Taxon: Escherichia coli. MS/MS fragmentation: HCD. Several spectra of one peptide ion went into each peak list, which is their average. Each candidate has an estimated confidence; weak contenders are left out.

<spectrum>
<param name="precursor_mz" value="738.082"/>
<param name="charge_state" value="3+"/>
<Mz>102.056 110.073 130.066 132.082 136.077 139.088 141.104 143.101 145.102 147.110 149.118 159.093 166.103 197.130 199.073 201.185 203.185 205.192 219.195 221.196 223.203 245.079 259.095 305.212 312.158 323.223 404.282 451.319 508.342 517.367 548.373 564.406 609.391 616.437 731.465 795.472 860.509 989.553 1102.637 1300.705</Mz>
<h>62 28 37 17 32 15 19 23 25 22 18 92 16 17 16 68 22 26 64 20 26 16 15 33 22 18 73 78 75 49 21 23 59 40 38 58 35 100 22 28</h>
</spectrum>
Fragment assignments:
- 102.06: immonium E
- 159.09: immonium W
- 245.08: int DE
- 259.10: int EE
- 305.21: whole tag
- 404.28: b1
- 451.32: y1
- 508.34: y2
- 517.37: b2
- 609.39: y3
- 616.44: b3
- 731.47: b4
- 795.47: y4
- 860.51: b5
- 989.55: b6
- 1102.64: b7
- 1300.71: b9-H2O
Best match: [+304.2054]-VIVDEELESVWTGK[+304.2054], 0.99
Chemical formula: C86[13C]14H162N22[15N]2O31
Calculated mass: 2211.2248 Da
Matched intensity: 59%
Protein match: sn-glycerol-3-phosphate-binding periplasmic protein UgpB (ugpB, P0AG80)
Protein positions: 398-411